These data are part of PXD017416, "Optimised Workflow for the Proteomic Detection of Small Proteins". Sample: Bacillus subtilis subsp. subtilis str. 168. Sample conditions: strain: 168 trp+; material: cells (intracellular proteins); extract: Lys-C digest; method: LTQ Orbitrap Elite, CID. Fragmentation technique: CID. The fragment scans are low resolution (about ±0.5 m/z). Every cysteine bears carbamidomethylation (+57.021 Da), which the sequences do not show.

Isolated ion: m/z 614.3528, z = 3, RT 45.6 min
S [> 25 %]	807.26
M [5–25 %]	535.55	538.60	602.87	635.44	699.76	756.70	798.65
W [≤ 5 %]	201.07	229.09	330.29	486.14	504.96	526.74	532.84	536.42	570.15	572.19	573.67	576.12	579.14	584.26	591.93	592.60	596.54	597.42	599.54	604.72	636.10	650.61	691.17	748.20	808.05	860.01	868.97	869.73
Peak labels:
486.14	y(8) 2+
535.55	y(9) 2+ +V
591.93	y(10) 2+ +I
635.44	y(11) 2+ +S
756.70	y(13) 2+ +NQ
807.26	y(14) 2+ +T
538.60	y(14) 3+
229.09	b(2) +DI
201.07	a(2)
699.76	y(12) 2+ or b(12) 2+
Possible peptides: {"DITNQSIVQRELALIK": "90%"}
Modifications: none | Chemical formula: C80H141N23O26 | Theoretical neutral mass: 1840.0418 Da | Precursor mass error: -2.8 ppm | Explained intensity: 73% | Bonds covered: 6 of 15 | Protein's organism: Bacillus subtilis | Cleavage: one end was not made by the enzyme